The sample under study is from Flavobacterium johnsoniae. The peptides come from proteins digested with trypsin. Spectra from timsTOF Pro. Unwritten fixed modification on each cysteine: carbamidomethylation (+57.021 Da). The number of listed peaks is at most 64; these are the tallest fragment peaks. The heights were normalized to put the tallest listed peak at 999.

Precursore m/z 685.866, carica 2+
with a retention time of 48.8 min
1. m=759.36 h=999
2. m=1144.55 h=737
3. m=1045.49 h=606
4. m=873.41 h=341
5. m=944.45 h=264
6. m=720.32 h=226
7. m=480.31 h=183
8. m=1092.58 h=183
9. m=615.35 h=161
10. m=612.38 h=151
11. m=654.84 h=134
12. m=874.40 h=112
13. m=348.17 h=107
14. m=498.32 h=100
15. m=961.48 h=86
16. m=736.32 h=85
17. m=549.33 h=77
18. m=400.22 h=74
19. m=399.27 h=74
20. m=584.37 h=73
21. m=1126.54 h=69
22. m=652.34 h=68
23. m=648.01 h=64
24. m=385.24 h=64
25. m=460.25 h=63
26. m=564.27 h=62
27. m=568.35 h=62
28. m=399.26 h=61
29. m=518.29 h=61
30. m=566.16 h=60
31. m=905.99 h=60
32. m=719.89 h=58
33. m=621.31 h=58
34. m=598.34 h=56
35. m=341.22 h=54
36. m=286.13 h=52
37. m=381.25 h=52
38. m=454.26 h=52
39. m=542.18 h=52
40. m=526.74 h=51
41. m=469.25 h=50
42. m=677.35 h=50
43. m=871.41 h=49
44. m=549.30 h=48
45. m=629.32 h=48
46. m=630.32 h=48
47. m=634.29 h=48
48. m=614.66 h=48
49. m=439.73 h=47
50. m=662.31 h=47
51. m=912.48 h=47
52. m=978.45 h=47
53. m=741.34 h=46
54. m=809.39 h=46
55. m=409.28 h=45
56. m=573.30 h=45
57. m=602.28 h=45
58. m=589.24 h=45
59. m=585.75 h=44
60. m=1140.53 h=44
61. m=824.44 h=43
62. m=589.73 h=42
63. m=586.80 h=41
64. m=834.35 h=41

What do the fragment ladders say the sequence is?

Since the precursor at m/z 685.866 has charge 2+, its neutral mass is 1369.717 Da.

y ladder, starting at 19.018 for water plus a proton, read from the C-terminus:
y 460.25: +441.23 = an unread stretch
y 662.31: +202.06 = a gap, perhaps A + M, or D + S
y 759.36: +97.05 = P
y 873.41: +114.05 = N
y 944.45: +71.04 = A
y 1045.49: +101.04 = T
y 1144.55: +99.06 = V
Subtract the last y ion from the whole peptide (MH+): 226.17 = tentatively L/I + L/I

b ladder from the N-terminus, baseline proton = 1.007:
b 498.32: +497.31 = an unread stretch
b 612.38: +114.06 = N
b 824.44: +212.06 = a gap, perhaps D + P

From b 824.44, y 662.31 and the neutral mass: 115.02 = D
From b 824.44, y 460.25 and the neutral mass: 87.04 = S

These steps get as far as <gap 226.17>VTANPDS<gap 441.23>, leaving the gaps open.

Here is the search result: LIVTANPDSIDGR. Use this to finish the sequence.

226.17 Da is LI, whose residues add up to 226.168.
441.23 Da is IDGR, whose residues add up to 441.234.
Its calculated mass is 1369.720 Da, and the precursor gives 1369.717.

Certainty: very high, 99%
Peaks accounted for:
y4: 460.25
y6: 662.31
y7: 759.36
y8: 873.41
y9: 944.45
y10: 1045.49
y11: 1144.55
y12^2: 629.32
b5: 498.32
b6: 612.38
b8: 824.44
y11-H2O: 1126.54
y11-NH3^2: 564.27
b4-H2O: 409.28
b5-H2O: 480.31
prec-NH3^2: 677.35